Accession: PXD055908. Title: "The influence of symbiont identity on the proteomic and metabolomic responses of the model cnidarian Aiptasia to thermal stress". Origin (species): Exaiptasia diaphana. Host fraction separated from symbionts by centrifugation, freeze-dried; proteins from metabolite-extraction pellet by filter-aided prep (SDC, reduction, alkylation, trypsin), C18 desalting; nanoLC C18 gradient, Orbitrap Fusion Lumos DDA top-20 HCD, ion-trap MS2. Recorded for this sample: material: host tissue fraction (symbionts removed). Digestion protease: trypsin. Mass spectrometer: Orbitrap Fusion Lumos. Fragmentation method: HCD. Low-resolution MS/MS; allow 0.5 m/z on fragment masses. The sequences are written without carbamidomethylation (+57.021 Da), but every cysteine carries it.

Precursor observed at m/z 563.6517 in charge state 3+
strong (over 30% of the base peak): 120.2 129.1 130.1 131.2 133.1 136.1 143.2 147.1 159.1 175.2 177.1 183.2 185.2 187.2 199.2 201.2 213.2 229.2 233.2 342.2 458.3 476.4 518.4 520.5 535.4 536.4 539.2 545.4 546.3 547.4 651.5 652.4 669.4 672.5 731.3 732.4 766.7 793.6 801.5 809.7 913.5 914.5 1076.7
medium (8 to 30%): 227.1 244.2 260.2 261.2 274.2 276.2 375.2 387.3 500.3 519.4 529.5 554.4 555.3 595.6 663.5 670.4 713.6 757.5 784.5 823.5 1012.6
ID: ASDILIFKEPVSELK
ID confidence: high, 99%
Modified residues: none | Chemical formula: C78H129N17O24 | Calculated monoisotopic mass: 1687.9396 Da | Explained intensity: 28% | Bonds covered: 11 of 14 | Protein match: Beta/gamma crystallin 'Greek key' domain-containing protein (A0A913X303) | Residues: 57-71 | Neutral mass: 1687.933 Da | Termini: one end was not made by the enzyme | Residues whose order the peaks leave open: F7-K8, P10-V11, S12-E13
Peaks accounted for:
120.2	immonium F
129.1	y1-H2O
809.7	y14²⁺
672.5	y6
147.1	y1
159.1	b2
539.2	y9²⁺
801.5	y7
1076.7	y9
476.4	y4
260.2	y2
500.3	b5
387.3	b4
784.5	y7-NH3
595.6	y10²⁺
274.2	b3